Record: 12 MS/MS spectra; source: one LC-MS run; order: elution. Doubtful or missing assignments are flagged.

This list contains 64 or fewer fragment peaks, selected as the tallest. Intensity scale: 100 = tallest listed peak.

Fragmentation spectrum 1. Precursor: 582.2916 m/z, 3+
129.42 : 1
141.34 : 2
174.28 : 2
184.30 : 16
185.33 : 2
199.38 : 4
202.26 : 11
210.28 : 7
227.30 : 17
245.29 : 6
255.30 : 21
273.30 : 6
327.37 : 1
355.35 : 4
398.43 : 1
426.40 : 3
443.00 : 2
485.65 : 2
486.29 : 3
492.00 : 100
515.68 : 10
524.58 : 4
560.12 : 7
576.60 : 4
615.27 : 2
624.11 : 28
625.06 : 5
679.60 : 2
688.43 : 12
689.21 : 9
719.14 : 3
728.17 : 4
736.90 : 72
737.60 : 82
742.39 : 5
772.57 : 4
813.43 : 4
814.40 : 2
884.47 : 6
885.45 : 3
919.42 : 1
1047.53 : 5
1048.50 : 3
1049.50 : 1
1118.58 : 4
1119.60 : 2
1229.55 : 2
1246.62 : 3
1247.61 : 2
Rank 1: unidentified

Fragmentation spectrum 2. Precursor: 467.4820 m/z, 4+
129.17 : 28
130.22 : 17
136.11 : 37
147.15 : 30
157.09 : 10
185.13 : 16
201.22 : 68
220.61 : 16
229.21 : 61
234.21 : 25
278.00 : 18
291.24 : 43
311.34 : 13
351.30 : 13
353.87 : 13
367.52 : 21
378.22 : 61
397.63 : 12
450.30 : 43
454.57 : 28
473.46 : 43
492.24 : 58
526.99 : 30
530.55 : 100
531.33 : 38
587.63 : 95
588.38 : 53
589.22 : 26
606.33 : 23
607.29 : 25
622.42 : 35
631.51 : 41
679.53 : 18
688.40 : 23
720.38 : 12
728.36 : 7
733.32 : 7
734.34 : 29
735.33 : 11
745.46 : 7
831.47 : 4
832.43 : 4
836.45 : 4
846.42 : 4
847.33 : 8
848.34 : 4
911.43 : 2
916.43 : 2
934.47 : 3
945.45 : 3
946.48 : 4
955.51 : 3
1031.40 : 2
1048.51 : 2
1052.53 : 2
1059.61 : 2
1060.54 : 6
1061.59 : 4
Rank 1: DLVHRLPGGN(deam)NSNNSGSK, 50%; alternatively DLVHRLPGGNN(deam)SNNSGSK, 20%; alternatively DLVHR(cit)LPGGNNSNNSGSK, 10%; alternatively DLVHRLPGGNNSN(deam)NSGSK, 5%
The doubt is over which residue is modified.
Fragment matches for the first candidate: 129.17 y1-18 | 147.15 y1 | 201.22 a2 | 229.21 b2 | 234.21 y2 | 291.24 y3 | 311.34 b5^2+ | 378.22 y4 | 473.46 b9^2+ | 492.24 y5 | 587.63 b11^2+ | 606.33 y6 | 622.42 b12-18^2+ | 631.51 b12^2+ | 679.53 b13-18^2+ | 688.40 b13^2+ | 734.34 b6 | 735.33 b6 isotope | 745.46 b14^2+ | 831.47 b7 | 945.45 b9 | 1060.54 b10 | 1061.59 b10 isotope

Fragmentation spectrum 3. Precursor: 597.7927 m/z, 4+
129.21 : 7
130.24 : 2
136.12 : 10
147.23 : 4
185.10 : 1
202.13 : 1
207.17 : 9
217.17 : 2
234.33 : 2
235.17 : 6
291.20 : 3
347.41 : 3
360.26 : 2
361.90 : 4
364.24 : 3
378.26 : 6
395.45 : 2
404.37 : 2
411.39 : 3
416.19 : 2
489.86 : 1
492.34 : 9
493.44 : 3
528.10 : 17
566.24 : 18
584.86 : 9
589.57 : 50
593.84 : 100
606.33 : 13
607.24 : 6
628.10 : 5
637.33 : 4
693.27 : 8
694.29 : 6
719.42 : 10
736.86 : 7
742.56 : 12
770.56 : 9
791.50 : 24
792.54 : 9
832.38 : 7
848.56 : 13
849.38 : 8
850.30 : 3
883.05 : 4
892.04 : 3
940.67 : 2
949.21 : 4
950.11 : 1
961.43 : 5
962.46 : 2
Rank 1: YAMRDLVHRLPGGN(deam)NSNNSGSK, 70%; alternatively YAMRDLVHRLPGGNN(deam)SNNSGSK, 10%; alternatively YAMRDLVHR(cit)LPGGNNSNNSGSK, 5%
The doubt is over which residue is modified.
Fragment matches for the first candidate: 129.21 y1-18 | 136.12 imm. Y | 147.23 y1 | 207.17 a2 | 234.33 y2 | 235.17 b2 | 291.20 y3 | 378.26 y4 | 492.34 y5 | 493.44 y5 isotope | 528.10 b14^3+ | 566.24 b15^3+ | 584.86 y17^3+ | 606.33 y6 | 607.24 y6 isotope | 637.33 b5 | 693.27 y7 | 770.56 y15^2+ | 791.50 b14^2+ | 832.38 b7-17 | 848.56 b15^2+ | 883.05 b16-18^2+ | 892.04 b16^2+ | 949.21 b17^2+ | 961.43 y10-18

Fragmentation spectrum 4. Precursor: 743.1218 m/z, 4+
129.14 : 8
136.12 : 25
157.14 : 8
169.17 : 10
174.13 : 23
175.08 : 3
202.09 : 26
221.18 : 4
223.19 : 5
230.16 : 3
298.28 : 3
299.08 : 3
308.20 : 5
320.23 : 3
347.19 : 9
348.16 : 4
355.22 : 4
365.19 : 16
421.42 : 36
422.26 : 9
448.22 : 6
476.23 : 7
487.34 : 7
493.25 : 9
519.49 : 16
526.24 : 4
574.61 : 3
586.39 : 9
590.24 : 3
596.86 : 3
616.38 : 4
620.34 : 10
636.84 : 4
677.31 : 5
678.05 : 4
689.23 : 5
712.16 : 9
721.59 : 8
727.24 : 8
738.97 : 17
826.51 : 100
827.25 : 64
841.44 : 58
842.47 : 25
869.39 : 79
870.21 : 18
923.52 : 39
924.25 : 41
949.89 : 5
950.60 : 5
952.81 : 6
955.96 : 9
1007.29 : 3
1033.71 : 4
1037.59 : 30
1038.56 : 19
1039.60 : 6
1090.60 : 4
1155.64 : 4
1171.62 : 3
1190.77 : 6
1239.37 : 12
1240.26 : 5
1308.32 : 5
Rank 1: NSYGAPAEDIKQN(deam)QVSTQPVPQEPSRK, 30%; alternatively NSYGAPAEDIKQNQ(deam)VSTQPVPQEPSRK, 25%; alternatively NSYGAPAEDIKQ(deam)NQVSTQPVPQEPSRK, 20%; alternatively NSYGAPAEDIKQNQVSTQ(deam)PVPQEPSRK, 15%
The doubt is over which residue is modified.
Fragment matches for the first candidate: 129.14 y1-18 | 136.12 imm. Y | 174.13 a2 | 202.09 b2 | 347.19 b3-18 | 365.19 b3 | 421.42 y7^2+ | 476.23 b5-17 | 487.34 y4 | 493.25 b5 | 519.49 y9^2+ | 590.24 b6 | 616.38 y5 | 727.24 y13^2+ | 738.97 parent-18^4+ | 826.51 y22^3+ | 841.44 y7 | 842.47 y7 isotope | 869.39 y24^3+ | 923.52 y25^3+ or y8-17 | 1037.59 y9 | 1038.56 y9 isotope | 1090.60 y19^2+ | 1190.77 y21^2+ | 1239.37 y22^2+

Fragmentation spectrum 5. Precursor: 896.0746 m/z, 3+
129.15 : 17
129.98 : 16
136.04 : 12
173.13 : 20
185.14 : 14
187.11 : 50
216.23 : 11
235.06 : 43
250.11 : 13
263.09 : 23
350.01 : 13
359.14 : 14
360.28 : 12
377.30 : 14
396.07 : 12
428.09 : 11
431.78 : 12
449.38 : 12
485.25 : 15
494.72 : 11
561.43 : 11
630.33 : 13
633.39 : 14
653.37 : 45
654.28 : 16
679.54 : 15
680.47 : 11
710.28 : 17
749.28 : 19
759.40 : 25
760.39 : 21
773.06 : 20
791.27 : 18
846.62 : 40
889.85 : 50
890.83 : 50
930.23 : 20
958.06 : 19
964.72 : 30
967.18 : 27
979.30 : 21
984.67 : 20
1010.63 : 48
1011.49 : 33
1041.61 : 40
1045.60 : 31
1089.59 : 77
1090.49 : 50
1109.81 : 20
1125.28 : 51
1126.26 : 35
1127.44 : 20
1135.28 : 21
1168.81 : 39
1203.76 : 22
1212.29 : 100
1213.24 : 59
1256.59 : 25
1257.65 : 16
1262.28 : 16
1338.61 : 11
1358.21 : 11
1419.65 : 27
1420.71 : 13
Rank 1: MMSSASASGSQQIYSQGSPFPAGHSGK isolated at M+1, 99%
Fragment matches: 129.15 y1-18 | 136.04 imm. Y | 187.11 y2-17 | 235.06 a2 | 263.09 b2 | 350.01 b3 | 377.30 b8^2+ | 428.09 y4 | 449.38 y9^2+ or b10^2+ | 485.25 y5 | 653.37 y7 | 654.28 y7 isotope | 710.28 y14^2+ | 889.85 parent-18^3+ | 958.06 y19-18^2+ | 967.18 y19^2+ | 1010.63 y20^2+ | 1041.61 y11 | 1089.59 y22^2+ | 1125.28 y23^2+ | 1168.81 y24^2+ | 1212.29 y25^2+ | 1256.59 y13 | 1257.65 y13 isotope | 1419.65 y14 | 1420.71 y14 isotope

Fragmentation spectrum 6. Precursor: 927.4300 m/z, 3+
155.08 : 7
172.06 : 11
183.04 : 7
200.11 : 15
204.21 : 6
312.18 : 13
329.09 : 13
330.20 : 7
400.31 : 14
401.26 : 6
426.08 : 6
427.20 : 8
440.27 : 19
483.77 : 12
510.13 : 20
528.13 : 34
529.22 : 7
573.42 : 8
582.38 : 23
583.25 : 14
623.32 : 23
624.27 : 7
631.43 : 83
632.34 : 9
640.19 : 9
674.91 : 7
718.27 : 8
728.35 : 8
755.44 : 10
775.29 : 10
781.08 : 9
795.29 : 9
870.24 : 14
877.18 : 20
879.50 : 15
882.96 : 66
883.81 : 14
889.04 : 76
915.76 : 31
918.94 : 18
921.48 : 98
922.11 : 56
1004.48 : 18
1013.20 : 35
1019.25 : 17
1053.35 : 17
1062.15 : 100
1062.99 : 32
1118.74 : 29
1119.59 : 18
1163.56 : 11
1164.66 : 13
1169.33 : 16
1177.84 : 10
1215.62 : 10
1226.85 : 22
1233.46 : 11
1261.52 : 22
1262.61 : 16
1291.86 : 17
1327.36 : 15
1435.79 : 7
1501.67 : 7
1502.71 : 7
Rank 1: QAEDTISNASSQLSSPPTSPQSS(ph)PRK, 85%; alternatively QAEDTISNASSQLSSPPTSPQS(ph)SPRK, 10%
The doubt is over which residue is modified.
Fragment matches for the first candidate: 172.06 a2 | 183.04 b2-17 | 200.11 b2 | 312.18 b3-17 | 329.09 b3 | 400.31 y3 | 426.08 b4-18 | 427.20 b4-17 | 440.27 y7^2+ | 483.77 y8^2+ | 528.13 b5-17 | 529.22 b5-17 isotope | 582.38 y11-98^2+ | 631.43 y11^2+ | 640.19 b6-18 | 674.91 y12^2+ | 718.27 y13^2+ | 728.35 b7-17 | 775.29 y14^2+ | 877.18 y17-98^2+ | 879.50 y7 | 921.48 parent-18^3+ | 1013.20 y20-98^2+ | 1062.15 y20^2+ | 1118.74 y21^2+ | 1163.56 y11-98 | 1164.66 y10 | 1169.33 y22^2+ | 1177.84 y23-98^2+ | 1215.62 b12-17 | 1226.85 y23^2+ | 1261.52 y11 | 1262.61 y11 isotope | 1435.79 y13 | 1501.67 b15-18

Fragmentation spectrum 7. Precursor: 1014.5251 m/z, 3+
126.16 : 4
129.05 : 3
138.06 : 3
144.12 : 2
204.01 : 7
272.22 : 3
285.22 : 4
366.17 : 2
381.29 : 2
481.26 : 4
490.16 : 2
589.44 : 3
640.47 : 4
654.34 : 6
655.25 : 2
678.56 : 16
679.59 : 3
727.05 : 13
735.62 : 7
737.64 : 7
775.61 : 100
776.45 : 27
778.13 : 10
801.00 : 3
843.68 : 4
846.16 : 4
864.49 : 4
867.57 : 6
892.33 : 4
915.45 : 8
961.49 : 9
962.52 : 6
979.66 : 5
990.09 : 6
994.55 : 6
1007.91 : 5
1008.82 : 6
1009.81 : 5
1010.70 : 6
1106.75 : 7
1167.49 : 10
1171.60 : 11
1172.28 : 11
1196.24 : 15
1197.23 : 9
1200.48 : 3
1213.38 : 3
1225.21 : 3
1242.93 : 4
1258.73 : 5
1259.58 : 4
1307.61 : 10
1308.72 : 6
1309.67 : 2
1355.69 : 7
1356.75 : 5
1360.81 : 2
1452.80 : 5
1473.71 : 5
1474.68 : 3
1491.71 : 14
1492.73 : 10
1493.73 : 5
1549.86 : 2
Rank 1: VKEVHDELEDLPSPPPPLSPPPTTSPHK isolated at M+1, 90%
Fragment matches: 129.05 y1-18 | 285.22 y5^2+ | 381.29 y3 | 481.26 y9^2+ | 654.34 b11^2+ | 678.56 y13^2+ | 727.05 y14^2+ | 775.61 y15^2+ | 843.68 b15^2+ | 864.49 y8 | 867.57 y17^2+ | 961.49 y9 | 962.52 y9 isotope | 1167.49 y22^2+ | 1258.73 y12 | 1259.58 y12 isotope | 1307.61 b11 | 1308.72 b11 isotope | 1355.69 y13 | 1356.75 y13 isotope | 1452.80 y14 | 1473.71 b13-18 | 1491.71 b13 | 1492.73 b13 isotope | 1549.86 y15

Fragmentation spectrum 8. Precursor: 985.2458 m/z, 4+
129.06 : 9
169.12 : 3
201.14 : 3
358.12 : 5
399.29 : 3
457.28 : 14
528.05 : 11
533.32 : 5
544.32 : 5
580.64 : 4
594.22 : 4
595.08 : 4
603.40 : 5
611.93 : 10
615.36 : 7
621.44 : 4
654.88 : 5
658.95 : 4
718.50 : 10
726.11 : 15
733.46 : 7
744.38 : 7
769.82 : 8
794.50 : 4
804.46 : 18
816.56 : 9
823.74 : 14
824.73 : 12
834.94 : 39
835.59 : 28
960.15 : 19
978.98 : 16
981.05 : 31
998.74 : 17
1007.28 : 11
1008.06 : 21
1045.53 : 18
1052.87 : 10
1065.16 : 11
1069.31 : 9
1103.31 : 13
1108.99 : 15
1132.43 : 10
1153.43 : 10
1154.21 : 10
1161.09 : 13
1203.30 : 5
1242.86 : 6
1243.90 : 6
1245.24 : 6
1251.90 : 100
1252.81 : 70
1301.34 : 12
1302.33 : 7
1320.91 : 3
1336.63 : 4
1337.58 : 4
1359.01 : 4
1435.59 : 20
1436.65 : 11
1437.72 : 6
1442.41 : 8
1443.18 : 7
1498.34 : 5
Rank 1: GGKDVSAEAESSSMVPVTTEEAKPVPMPAHIAVTPSTTK isolated at M+1, 99%
Fragment matches: 129.06 y1-18 | 358.12 b4 | 457.28 b5 | 528.05 y10^2+ | 533.32 y5 | 544.32 b6 | 603.40 b13^2+ | 611.93 y12^2+ | 615.36 b7 | 718.50 b15^2+ | 726.11 y14^2+ | 733.46 y7 | 744.38 b8 | 769.82 y22^3+ | 804.46 y8 | 816.56 b17^2+ | 834.94 y24^3+ | 978.98 y19-18^2+ | 998.74 y29^3+ | 1045.53 b31^3+ | 1052.87 y20^2+ | 1069.31 b32^3+ | 1103.31 y21^2+ | 1153.43 y22^2+ | 1161.09 y34^3+ | 1203.30 y23^2+ | 1242.86 y24-18^2+ | 1251.90 y24^2+ | 1301.34 y25^2+ | 1336.63 b14 | 1337.58 b14 isotope | 1435.59 b15 | 1436.65 b15 isotope | 1442.41 b29^2+

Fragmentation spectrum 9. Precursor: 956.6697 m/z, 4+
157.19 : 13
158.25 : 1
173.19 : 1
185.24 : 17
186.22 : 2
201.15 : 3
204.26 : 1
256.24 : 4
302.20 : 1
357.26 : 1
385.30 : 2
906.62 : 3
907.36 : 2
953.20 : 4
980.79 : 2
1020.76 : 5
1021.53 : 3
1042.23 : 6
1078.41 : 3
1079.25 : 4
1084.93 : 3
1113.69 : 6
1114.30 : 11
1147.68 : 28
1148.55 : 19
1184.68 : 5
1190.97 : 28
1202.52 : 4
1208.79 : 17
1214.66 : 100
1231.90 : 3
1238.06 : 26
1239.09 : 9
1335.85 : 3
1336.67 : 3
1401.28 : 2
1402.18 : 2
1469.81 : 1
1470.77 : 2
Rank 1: LAAETSQGQHM(ox)GTDELD(-h2o)GLLCGETNGKDTESSGCWGK, 5%; alternatively LAAETSQGQHM(ox)GTD(-h2o)ELDGLLCGETNGKDTESSGCWGK, 5%; alternatively LAAETSQGQHM(ox)GTDE(-h2o)LDGLLCGETNGKDTESSGCWGK, 5%; alternatively LAAETS(-h2o)QGQHM(ox)GTDELDGLLCGETNGKDTESSGCWGK, 5%; alternatively something unlisted, 80%
The doubt is over which residue is modified.
Fragment matches for the first candidate: 157.19 a2 | 185.24 b2 | 256.24 b3 | 385.30 b4 | 1084.93 b21^2+ | 1190.97 y23^2+

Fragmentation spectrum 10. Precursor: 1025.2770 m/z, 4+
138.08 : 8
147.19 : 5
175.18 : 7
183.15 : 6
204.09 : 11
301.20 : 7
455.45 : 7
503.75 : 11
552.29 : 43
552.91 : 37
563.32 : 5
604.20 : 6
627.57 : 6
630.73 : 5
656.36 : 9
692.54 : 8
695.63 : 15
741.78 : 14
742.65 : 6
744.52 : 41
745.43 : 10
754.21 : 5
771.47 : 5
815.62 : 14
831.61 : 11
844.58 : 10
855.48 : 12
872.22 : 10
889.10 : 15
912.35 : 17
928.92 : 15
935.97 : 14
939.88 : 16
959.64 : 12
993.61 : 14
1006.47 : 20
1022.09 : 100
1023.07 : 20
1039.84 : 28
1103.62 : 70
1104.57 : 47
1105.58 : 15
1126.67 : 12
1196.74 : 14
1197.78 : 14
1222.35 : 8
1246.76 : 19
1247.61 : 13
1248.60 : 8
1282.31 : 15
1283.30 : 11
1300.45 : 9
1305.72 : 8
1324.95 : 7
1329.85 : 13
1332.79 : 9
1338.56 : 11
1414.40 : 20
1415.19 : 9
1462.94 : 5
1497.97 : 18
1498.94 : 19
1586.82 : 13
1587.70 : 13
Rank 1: RQAFTPSSTM(ox)MEVFLQEKPPAVATSTAAPPPPSSPLPSK isolated at M+1, 55%; alternatively RQAFTPSSTMM(ox)EVFLQEKPPAVATSTAAPPPPSSPLPSK isolated at M+1, 30%
The doubt is over which residue is modified.
Fragment matches for the first candidate: 147.19 y1 | 455.45 y9^2+ | 503.75 y10^2+ | 552.29 y11^2+ | 604.20 b5 | 692.54 b12^2+ | 741.78 b13^2+ | 771.47 b7-17 | 815.62 b14^2+ | 831.61 b22^3+ | 855.48 b23^3+ | 872.22 b15^2+ | 935.97 b16^2+ | 1006.47 y10 | 1103.62 y11 | 1104.57 y11 isotope | 1246.76 b22^2+ | 1282.31 b23^2+ | 1332.79 b24^2+ | 1497.97 b28^2+

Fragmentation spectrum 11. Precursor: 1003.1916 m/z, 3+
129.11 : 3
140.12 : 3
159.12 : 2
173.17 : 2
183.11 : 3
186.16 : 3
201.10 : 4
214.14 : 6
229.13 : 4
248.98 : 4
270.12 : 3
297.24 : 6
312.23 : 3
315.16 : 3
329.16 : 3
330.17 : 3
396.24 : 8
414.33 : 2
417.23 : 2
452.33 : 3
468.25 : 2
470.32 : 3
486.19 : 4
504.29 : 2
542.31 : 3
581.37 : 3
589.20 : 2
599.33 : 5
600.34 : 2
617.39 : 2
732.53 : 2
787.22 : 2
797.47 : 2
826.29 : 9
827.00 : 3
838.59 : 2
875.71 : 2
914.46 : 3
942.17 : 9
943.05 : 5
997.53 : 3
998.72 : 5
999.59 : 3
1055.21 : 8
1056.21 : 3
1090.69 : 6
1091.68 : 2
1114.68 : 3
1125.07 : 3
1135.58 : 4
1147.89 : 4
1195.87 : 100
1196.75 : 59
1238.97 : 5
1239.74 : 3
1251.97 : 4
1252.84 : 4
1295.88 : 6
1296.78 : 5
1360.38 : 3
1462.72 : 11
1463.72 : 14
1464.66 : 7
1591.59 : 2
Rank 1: SSLESIPLALLPAAAAGASAGEDTAGAGPRER isolated at M+1, 90%
Fragment matches: 270.12 b3-18 | 417.23 b4 | 486.19 b5-18 | 504.29 b5 | 599.33 b6-18 | 600.34 b6-18 isotope | 617.39 b6 | 787.22 y17^2+ | 914.46 y9 | 942.17 y21^2+ | 998.72 y22^2+ | 1055.21 y23^2+ | 1090.69 y24^2+ | 1195.87 y26^2+ | 1295.88 y28^2+ | 1360.38 y29^2+

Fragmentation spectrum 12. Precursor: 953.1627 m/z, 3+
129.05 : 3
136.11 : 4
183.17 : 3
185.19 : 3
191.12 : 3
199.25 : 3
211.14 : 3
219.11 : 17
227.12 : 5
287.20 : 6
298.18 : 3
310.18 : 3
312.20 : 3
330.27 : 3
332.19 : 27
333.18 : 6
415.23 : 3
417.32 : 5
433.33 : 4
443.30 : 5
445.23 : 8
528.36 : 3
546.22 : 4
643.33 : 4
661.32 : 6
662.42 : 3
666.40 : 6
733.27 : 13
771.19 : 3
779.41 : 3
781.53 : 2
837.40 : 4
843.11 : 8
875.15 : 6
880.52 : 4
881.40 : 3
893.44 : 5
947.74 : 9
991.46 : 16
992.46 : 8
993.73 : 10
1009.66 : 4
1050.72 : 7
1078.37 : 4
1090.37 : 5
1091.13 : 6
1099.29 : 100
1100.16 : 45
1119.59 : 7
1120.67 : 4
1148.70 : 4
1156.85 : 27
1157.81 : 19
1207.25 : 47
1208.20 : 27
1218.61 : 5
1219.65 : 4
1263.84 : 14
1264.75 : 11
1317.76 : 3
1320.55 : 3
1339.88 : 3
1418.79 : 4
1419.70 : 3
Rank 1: FAILTDPNSND(-h2o)GLVTVVKPIDFETNR, 75%; alternatively FAILTDPNS(-h2o)NDGLVTVVKPIDFETNR, 5%; alternatively something unlisted, 20%
The doubt is over which residue is modified.
Fragment matches for the first candidate: 191.12 a2 | 219.11 b2 | 332.19 b3 | 417.32 a4 | 445.23 b4 | 528.36 b5-18 | 546.22 b5 | 643.33 b6-18 | 661.32 b6 | 662.42 b6 isotope | 666.40 y5 | 733.27 y20^3+ | 991.46 y8 | 992.46 y8 isotope | 993.73 y18^2+ | 1050.72 y19^2+ | 1099.29 y20^2+ | 1119.59 y9 | 1120.67 y9 isotope | 1156.85 y21^2+ | 1207.25 y22^2+ | 1218.61 y10 | 1219.65 y10 isotope | 1263.84 y23^2+ | 1317.76 y11 | 1418.79 y12 | 1419.70 y12 isotope

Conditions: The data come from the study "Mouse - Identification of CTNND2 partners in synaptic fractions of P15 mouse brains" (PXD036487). Species of origin: Mus musculus. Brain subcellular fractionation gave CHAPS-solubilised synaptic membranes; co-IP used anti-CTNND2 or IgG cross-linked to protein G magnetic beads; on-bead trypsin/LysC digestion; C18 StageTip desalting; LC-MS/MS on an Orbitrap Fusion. Sample details: strain: Swiss; material: brain synaptic membrane fraction; time: postnatal day 15. Enzymatic digestion was performed using trypsin. Mass spectrometer Orbitrap Fusion, fragmentation HCD. Fragment masses are of low resolution, good to about 0.5 m/z.